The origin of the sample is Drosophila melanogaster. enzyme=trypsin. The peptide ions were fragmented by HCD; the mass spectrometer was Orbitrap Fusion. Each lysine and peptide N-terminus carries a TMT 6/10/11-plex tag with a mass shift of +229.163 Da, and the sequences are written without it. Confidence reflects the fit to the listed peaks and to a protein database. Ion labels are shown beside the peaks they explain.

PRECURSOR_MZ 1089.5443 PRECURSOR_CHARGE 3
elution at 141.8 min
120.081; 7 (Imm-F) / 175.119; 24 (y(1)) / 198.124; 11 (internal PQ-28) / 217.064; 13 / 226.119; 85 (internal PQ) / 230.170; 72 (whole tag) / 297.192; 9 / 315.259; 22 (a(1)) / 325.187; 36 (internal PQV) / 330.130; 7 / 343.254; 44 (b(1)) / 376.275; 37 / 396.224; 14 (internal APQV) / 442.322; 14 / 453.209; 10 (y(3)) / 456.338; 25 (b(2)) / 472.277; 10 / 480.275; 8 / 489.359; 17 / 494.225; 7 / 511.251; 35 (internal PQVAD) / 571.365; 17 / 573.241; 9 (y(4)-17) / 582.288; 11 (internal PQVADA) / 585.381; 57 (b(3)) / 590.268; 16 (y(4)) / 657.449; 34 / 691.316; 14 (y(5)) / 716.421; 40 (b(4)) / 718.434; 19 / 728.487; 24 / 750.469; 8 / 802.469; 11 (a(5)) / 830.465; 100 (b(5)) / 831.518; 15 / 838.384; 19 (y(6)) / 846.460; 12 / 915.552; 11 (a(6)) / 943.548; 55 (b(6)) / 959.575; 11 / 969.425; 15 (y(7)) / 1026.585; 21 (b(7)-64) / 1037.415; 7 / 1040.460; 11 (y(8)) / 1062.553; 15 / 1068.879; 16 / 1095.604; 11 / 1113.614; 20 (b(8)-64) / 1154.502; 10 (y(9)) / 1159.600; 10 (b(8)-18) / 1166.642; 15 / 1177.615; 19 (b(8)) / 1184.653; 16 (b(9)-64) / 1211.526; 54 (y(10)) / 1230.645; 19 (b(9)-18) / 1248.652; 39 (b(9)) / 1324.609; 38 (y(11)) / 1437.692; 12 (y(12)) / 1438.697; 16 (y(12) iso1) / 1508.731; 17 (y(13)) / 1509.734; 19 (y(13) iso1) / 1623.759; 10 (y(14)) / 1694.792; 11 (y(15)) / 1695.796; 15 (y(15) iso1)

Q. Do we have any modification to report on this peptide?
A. Yes, the peptide carries oxidation on M7.

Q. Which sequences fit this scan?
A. LLEMNLM(+15.99)SAPQVADAILGNAMFTHYDR
P(correct): 99%
Other possibilities: none

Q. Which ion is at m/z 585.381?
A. The ion b(3) gives the peak at m/z 585.381; it corresponds to the first 3 residues (LLE), charge 1+.

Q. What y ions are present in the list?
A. y1, y3, y4, y5, y6, y7, y8, y9, y10, y11, y12, y13, y14 and y15.

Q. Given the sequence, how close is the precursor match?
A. The theoretical m/z is 1089.5452, which gives an error of -0.8 ppm.